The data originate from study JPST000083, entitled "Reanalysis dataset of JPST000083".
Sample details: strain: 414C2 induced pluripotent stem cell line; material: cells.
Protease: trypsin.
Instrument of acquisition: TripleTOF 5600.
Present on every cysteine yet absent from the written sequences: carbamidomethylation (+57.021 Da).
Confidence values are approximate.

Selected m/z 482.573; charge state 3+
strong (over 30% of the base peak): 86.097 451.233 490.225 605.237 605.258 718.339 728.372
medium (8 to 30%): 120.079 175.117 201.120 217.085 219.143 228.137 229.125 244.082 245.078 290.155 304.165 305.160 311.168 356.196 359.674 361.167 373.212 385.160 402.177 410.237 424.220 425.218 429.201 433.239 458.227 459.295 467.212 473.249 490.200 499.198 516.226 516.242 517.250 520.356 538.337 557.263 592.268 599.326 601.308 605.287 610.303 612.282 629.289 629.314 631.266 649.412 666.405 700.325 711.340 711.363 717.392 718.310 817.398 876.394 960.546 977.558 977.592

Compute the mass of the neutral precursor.
Take the m/z, subtract 1.00728, multiply what remains by 3, and you get 1444.697 Da.

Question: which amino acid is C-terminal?
Arginine, symbol R.

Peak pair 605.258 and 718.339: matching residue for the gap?
The two peaks differ by 113.081; this matches leucine or isoleucine (L/I), residue mass 113.084.

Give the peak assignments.
175.117 [y1], 490.225 [y4], 605.258 [y5], 718.339 [y6], 359.674 [y6++], 817.398 [y7], 228.137 [b2], 356.196 [b3], 516.226 [b4], 629.314 [b5], 728.372 [b6], 700.325 [y6-H2O], 499.198 [b4-NH3], 612.282 [b5-NH3], 711.340 [b6-NH3], 217.085 [int(DE-CO)], 245.078 [int(DE)], 429.201 [int(IDEA)], 86.097 [Imm-L/I]

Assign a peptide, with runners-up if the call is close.
NLQCLVIDEADR
Conf.: almost certain